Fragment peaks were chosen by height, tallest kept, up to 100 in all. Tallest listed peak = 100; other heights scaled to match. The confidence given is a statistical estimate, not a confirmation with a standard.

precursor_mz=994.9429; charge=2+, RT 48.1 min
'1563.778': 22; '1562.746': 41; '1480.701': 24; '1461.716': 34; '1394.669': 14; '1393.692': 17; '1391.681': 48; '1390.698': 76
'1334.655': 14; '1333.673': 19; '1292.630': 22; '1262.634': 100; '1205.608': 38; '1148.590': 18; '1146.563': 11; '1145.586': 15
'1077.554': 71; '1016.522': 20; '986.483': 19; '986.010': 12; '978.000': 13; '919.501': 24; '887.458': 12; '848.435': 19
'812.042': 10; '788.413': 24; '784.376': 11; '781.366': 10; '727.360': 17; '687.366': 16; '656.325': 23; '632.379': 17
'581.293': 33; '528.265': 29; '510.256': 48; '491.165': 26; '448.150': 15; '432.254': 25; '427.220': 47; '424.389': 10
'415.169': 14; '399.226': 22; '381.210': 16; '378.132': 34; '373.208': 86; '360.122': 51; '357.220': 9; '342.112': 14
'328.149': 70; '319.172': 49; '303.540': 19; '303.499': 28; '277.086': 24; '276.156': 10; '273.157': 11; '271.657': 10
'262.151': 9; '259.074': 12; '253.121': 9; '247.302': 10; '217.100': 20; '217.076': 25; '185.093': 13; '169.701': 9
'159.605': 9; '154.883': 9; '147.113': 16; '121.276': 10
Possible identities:
1) EM[Oxidation]TMSTFEEVTTNVPEK	secure
Modified residues: oxidation on M2; Chemical formula: C83H133N19O33S2; Calculated monoisotopic mass: 1987.8755 Da; Cleavages seen: 11 of 16; Protein: Large ribosomal subunit protein uL2 (rplB, A0ABT6T984); Location: 15-31; Measured neutral mass: 1987.871 Da; Order not shown by the fragments: E1-M2, F7-E8, E9-V10, T12-V14
Peak assignments: 147.113 -> y1, 259.074 -> b2-18, 276.156 -> y2, 277.086 -> b2, 360.122 -> b3-18, 373.208 -> y3, 378.132 -> b3, 491.165 -> b4-18, 687.366 -> y6, 788.413 -> y7, 1016.522 -> y9, 1292.630 -> y11, 1393.692 -> y12, 1480.701 -> y13

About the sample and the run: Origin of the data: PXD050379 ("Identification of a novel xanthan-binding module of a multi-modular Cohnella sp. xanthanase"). Taxonomy: Cohnella sp. Conditions of this sample: strain: 56 VKM B-36720; genome: JAZDQE000000000; material: culture supernatant (secretome); extract: in-gel tryptic digest. The peptides result from digestion with trypsin. Acquisition: HCD on Q Exactive HF.